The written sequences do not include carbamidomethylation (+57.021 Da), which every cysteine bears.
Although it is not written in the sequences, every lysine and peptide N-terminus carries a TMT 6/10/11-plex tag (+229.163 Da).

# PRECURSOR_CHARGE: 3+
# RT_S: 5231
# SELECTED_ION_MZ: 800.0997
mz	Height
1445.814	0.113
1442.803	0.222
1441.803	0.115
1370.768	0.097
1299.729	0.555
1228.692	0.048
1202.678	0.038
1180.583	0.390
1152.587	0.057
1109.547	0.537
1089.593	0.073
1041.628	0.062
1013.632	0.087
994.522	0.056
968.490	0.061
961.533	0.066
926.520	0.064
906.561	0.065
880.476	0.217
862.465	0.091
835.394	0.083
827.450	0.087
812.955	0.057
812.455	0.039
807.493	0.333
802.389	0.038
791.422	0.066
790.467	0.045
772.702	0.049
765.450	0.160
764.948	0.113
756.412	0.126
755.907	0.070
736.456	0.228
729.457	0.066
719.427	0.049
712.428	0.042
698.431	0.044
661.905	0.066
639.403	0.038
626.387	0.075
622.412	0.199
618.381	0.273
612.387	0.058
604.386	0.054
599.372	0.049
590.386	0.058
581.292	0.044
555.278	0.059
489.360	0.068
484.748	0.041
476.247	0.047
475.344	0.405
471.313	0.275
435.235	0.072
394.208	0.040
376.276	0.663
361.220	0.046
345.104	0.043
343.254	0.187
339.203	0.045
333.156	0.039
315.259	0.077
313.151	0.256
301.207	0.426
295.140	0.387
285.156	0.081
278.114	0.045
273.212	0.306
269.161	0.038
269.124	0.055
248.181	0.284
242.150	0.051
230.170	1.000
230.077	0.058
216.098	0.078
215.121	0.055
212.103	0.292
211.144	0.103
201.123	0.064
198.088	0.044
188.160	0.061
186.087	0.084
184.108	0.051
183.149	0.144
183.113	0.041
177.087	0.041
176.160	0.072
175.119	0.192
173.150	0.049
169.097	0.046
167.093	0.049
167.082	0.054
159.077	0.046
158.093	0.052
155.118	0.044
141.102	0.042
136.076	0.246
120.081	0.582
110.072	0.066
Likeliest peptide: LQFFDNDAPNTVANFVK
Posterior probability: 99%
Also possible: n/a
Calculated mass: 2397.2734 Da
Cleavages seen: 14 of 16
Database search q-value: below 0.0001
Organism: Synechococcus elongatus
Interpreted peaks:
y1+	376.28
y2+	475.34
y3+	622.41
y4+	736.46
y5+	807.49
y6+	906.56
b1+	343.25
b2+	471.31
b3+	618.38
b4+	765.45
b5+	880.48
b6+	994.52
b7+	1109.55
b8+	1180.58
y4-NH3+	719.43
y5-NH3+	790.47
b5-H2O+	862.47
a1+	315.26
a3+	590.39
a8+	1152.59
int. VAN	285.16
int. PNT-H2O	295.14
int. PNT	313.15
int. ANF	333.16
int. DND	345.10
imm F	120.08
intact tag	230.17

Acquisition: Species of origin: Synechococcus elongatus PCC 7942 = FACHB-805. Sample conditions: strain: PCC 7942. Cleaved with trypsin. Acquired on Q Exactive HF.